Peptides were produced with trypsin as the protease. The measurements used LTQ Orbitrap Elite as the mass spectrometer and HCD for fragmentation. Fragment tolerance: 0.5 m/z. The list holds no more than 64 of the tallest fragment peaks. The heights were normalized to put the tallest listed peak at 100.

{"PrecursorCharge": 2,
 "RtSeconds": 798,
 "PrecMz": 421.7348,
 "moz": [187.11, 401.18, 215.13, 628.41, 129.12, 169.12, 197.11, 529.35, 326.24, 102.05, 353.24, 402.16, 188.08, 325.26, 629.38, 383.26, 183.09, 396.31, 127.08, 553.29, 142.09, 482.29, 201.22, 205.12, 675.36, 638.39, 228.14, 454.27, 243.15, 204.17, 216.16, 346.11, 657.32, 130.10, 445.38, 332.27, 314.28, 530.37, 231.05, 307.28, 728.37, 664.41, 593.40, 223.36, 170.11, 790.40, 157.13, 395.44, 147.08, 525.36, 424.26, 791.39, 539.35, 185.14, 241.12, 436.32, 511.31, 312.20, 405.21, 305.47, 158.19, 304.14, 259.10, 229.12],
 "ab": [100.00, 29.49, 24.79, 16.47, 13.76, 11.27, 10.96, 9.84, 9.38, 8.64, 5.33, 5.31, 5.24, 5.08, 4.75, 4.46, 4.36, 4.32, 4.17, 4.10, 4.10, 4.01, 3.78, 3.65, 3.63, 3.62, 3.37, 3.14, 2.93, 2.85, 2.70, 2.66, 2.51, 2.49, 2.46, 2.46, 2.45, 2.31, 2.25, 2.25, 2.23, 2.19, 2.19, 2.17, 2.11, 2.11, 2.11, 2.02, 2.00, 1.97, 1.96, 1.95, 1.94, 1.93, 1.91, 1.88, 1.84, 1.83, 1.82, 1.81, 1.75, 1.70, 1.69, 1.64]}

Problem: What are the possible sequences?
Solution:
1) DVVKPVEG	0.99

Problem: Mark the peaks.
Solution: 205.12 y2 | 304.14 y3 | 401.18 y4 | 529.35 y5 | 628.41 y6 | 215.13 b2 | 314.28 b3 | 539.35 b5 | 638.39 b6 | 383.26 y4-H2O | 197.11 b2-H2O | 424.26 b4-H2O | 187.11 a2 | 402.16 y4 13C | 530.37 y5 13C | 629.38 y6 13C

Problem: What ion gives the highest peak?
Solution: Peak at m/z 187.11, assigned a2: the first 2 residues (DV), charge 1+, minus CO.

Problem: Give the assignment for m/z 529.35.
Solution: The annotation at m/z 529.35 is y5, which stands for the last 5 residues (KPVEG), charge 1+.